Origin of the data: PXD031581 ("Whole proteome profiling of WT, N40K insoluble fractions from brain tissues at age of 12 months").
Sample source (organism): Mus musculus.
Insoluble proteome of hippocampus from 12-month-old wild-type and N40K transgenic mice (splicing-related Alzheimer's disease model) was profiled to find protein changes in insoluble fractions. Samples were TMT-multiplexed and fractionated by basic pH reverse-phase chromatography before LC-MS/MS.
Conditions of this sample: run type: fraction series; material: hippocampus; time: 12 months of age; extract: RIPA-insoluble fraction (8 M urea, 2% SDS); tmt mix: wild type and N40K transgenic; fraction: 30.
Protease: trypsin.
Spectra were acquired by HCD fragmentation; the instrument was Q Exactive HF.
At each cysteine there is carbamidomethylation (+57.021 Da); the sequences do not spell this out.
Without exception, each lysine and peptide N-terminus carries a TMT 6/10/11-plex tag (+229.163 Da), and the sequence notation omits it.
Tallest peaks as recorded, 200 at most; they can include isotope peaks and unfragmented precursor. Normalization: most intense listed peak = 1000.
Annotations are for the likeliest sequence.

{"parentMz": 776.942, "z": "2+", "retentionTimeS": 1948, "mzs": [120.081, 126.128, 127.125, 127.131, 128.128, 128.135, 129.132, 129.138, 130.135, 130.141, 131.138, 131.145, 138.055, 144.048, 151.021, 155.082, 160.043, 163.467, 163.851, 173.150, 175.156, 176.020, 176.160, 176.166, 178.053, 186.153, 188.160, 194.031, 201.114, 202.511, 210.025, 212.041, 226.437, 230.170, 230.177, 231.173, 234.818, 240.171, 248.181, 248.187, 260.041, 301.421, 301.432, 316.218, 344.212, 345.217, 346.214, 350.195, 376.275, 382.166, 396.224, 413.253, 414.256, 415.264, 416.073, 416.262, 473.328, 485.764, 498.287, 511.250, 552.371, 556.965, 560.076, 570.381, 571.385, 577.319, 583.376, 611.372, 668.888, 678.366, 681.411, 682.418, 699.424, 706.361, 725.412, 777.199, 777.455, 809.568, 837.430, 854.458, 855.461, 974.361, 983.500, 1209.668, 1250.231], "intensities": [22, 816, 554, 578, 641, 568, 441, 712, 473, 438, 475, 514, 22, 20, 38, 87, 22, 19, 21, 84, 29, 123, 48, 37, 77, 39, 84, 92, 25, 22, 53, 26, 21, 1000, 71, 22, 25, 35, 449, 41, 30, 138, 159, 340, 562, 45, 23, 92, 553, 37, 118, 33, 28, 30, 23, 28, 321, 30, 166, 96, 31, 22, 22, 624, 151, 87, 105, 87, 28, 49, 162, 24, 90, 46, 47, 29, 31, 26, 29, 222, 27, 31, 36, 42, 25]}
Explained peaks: {"376.275": "y1 +K", "473.328": "y2 +P", "570.381": "y3 +P", "699.424": "y4 +E", "1209.668": "y9", "344.212": "b1 +N", "498.287": "b3 +PG", "611.372": "b4 +I", "854.458": "b6 +QD", "983.500": "b7 +E", "552.371": "y3-H2O", "681.411": "y4-H2O", "837.430": "b6-NH3", "316.218": "a1", "583.376": "a4", "155.082": "PG internal", "396.224": "PGIQ internal", "511.250": "PGIQD internal", "230.170": "intact tag", "126.128": "reporter", "127.125": "reporter", "127.131": "reporter", "128.128": "reporter", "128.135": "reporter", "129.132": "reporter", "129.138": "reporter", "130.135": "reporter", "130.141": "reporter", "131.138": "reporter", "131.145": "reporter", "231.173": "intact tag M+1", "345.217": "b1 M+1", "571.385": "y3 M+1", "682.418": "y4-H2O M+1", "855.461": "b6 M+1"}
Rank 1: NPGIQDEPPK
Match confidence: 0.99
Modifications: only the fixed ones | Intensity explained: 81% | Cleavages seen: 7 of 9 | Protein match: 8-oxo-dGDP phosphatase NUDT18 (Nudt18, Q3U2V3) | Residues: 280-289 | Species: Mus musculus | Precursor neutral mass: 1551.869 Da